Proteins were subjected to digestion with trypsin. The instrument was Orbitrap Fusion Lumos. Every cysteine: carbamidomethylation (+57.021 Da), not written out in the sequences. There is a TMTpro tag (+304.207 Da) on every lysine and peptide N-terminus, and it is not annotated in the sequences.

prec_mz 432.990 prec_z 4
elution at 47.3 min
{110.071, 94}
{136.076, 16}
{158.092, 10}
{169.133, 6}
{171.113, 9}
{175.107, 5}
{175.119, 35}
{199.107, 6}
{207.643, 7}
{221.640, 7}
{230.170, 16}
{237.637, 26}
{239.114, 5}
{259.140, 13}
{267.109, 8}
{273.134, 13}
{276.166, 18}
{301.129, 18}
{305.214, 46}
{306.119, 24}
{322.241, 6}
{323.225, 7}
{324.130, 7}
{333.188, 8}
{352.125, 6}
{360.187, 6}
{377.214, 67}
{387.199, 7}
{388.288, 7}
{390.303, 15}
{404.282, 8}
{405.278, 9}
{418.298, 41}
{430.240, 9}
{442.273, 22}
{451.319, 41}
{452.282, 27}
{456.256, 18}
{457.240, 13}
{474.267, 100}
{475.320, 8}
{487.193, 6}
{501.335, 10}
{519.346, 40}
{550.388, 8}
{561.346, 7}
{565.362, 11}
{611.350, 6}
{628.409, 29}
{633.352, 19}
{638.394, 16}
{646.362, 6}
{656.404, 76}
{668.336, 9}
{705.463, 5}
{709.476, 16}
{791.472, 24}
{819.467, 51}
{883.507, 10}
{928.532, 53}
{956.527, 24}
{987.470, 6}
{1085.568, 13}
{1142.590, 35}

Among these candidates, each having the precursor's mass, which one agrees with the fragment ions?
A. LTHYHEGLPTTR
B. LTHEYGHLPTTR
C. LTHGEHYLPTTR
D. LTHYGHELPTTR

A, sequence LTHYHEGLPTTR.

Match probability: 0.99
Peaks accounted for:
mz,ion
175.12,y1
276.17,y2
377.21,y3
474.27,y4
237.64,y4(2+)
418.30,b1
519.35,b2
656.40,b3
819.47,b4
956.53,b5
1085.57,b6
1142.59,b7
158.09,y1-NH3
259.14,y2-NH3
360.19,y3-NH3
456.26,y4-H2O
457.24,y4-NH3
501.34,b2-H2O
638.39,b3-H2O
390.30,a1
628.41,a3
791.47,a4
928.53,a5
171.11,int GL
199.11,int PT
239.11,int TH
267.11,int HE
273.13,int HY-CO
301.13,int HY
306.12,int HEG-H2O
324.13,int HEG
487.19,int YHEG
110.07,immonium H
136.08,immonium Y
305.21,tag ion